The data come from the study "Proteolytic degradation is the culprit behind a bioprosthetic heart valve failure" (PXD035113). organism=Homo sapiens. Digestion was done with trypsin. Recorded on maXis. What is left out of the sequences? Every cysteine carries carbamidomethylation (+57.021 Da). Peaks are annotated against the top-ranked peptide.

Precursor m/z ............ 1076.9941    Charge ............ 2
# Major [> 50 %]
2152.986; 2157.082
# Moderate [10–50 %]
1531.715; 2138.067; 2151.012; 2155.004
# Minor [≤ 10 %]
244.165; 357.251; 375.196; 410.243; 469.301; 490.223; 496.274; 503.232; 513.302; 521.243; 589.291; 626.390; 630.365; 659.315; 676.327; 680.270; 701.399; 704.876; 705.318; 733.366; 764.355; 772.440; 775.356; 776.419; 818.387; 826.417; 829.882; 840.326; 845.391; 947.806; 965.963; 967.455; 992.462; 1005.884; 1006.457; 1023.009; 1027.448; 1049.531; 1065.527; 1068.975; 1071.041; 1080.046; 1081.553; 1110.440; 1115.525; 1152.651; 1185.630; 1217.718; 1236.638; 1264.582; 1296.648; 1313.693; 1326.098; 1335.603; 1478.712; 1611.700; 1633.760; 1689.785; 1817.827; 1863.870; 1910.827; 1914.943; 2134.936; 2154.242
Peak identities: y2 (244.165) | y3 (357.251) | y5 (630.365) | b6 (680.270) | y6 (701.399) | y7 (772.440) | b10 (1110.440) | y11 (1185.630) | y12-NH3 (1296.648) | y12 (1313.693) | y14 (1633.760) | y16 (1863.870) | prec (2152.986)
Likeliest peptide: AAFTECCQAADK(fo)AACLLPK
Reliability: possible
Neutral mass: 2151.974 Da